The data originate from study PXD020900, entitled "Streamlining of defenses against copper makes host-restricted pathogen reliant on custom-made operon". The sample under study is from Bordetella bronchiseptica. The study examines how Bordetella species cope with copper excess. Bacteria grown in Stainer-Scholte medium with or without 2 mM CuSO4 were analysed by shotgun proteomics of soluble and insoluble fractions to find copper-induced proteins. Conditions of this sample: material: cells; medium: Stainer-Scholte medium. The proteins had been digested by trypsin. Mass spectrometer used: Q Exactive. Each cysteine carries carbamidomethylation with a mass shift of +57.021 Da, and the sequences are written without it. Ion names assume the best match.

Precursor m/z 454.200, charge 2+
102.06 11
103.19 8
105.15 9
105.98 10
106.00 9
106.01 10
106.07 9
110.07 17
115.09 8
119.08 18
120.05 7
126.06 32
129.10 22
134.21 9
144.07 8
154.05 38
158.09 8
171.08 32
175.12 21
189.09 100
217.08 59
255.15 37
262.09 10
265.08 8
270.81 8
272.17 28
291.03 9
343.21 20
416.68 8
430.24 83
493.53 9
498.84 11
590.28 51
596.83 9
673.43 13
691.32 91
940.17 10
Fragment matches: imm(E) 102.06, y1-NH3 158.09, y1 175.12, a2 189.09, b2 217.08, y2-NH3 255.15, int TC 262.09, y2 272.17, y3 343.21, y4 430.24, y5 590.28, y6 691.32
First choice: SETCSAPR (0.99)
Chemical formula: C34H58N12O15S; Matched intensity: 61%; Precursor neutral mass: 906.385 Da; Residues whose order the peaks leave open: S1-E2